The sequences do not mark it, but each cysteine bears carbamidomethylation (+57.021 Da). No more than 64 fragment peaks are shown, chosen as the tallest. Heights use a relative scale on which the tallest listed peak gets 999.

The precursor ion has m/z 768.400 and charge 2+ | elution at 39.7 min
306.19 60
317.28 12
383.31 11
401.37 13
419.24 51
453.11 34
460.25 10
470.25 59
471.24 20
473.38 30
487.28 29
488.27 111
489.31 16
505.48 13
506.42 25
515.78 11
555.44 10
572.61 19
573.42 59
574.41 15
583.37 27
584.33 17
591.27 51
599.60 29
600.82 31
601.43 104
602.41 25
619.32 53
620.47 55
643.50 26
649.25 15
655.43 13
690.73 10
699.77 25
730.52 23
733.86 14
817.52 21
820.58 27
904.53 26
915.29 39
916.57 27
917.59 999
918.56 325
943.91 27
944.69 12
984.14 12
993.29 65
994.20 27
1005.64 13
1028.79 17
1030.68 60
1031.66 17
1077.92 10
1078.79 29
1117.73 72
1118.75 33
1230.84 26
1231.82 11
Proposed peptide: SW[+31.9898]LSLPAEFQVAR (90%)
Explained intensity: 70%
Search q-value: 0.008
From protein: Lipoprotein (MXAN_5683, Q1D0K2)
Residues: 368-380
Precursor neutral mass: 1534.785 Da
Fragment assignments: 917.59 y8, 918.56 y8 M+1, 488.27 b4-H2O, 601.43 b5-H2O, 1117.73 y10, 1030.68 y9, 306.19 b2, 620.47 y5, 619.32 b5, 419.24 b3, 1118.75 y10 M+1, 473.38 y4, 916.57 b8, 820.58 y7, 1230.84 y11, 506.42 b4, 1031.66 y9 M+1, 489.31 b4-H2O M+1, 1231.82 y11 M+1

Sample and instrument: Recorded for this sample: organism: Microcoleus autumnalis (Phormidium autumnale); material: cell envelope. The digestion used trypsin. Instrument and fragmentation method: LTQ Orbitrap Elite, CID. Fragment m/z values are accurate only to about 0.5.